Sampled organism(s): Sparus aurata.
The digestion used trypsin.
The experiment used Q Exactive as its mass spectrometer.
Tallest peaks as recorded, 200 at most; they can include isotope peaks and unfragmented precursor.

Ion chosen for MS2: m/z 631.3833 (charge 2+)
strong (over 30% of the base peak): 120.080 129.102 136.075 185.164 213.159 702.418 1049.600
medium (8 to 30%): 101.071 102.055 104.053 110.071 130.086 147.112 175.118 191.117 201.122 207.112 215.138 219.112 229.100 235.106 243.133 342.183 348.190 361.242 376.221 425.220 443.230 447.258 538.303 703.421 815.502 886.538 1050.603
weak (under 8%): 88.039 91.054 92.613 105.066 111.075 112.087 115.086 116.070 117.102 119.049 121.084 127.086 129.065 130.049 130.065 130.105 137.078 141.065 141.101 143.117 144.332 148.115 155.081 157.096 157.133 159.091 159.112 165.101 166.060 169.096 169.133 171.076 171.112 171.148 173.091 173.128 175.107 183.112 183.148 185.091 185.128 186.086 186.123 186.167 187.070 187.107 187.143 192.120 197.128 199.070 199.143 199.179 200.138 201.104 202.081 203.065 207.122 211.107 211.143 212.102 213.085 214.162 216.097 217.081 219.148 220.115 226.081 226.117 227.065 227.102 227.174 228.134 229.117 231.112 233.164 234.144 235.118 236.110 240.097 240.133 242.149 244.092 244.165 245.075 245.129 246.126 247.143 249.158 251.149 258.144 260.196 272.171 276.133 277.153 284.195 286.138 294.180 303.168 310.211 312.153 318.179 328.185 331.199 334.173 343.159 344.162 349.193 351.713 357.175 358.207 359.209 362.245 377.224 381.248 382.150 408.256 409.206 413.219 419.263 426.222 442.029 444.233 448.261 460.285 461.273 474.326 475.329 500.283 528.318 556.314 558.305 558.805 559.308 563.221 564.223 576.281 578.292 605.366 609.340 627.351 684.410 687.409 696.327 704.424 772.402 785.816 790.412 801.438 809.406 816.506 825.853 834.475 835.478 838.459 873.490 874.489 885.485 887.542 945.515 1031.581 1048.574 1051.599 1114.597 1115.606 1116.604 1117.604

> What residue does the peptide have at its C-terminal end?
Residue: lysine (K).

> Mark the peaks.
y1+ 147.11
y2+ 260.20
y3+ 361.24
y4+ 474.33
y5+ 605.37
y6+ 702.42
y6++ 351.71
y7+ 815.50
y7++ 408.26
y8+ 886.54
y9+ 1049.60
b2+ 213.16
b3+ 376.22
b4+ 447.26
y1-H2O+ 129.10
y1-NH3+ 130.09
y5-H2O++ 294.18
y6-H2O+ 684.41
y9-H2O+ 1031.58
b3-H2O+ 358.21
a2+ 185.16
a4+ 419.26
internal-AL-CO 157.13
internal-LP-CO 183.15
internal-AL 185.13
internal-LT-CO 187.14
internal-LT-H2O 197.13
internal-PM-CO 201.10
internal-YA-CO 207.11
internal-LP 211.14
internal-LT 215.14
internal-PM 229.10
internal-YA 235.11
internal-ML 245.13
internal-IY-CO 249.16
internal-IY 277.15
internal-LPM 342.18
internal-IYA 348.19
internal-ALPM 413.22
internal-PMLT 443.23
internal-IYAL 461.27
internal-PMLTI 556.31
imm M 104.05
imm Y 136.08
imm Y M+1 137.08
y1+ M+1 148.12
a2+ M+1 186.17
b2+ M+1 214.16
internal-YA M+1 236.11
internal-IYA M+1 349.19
y3+ M+1 362.25
b3+ M+1 377.22
internal-PMLT M+1 444.23
b4+ M+1 448.26
y4+ M+1 475.33
y6+ M+1 703.42
y6+ M+2 704.42
y7+ M+1 816.51
y8+ M+1 887.54
y9+ M+1 1050.60
y9+ M+2 1051.60

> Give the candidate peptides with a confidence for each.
{"VIYALPMLTIK": 0.99}

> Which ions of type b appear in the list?
b2, b3 and b4.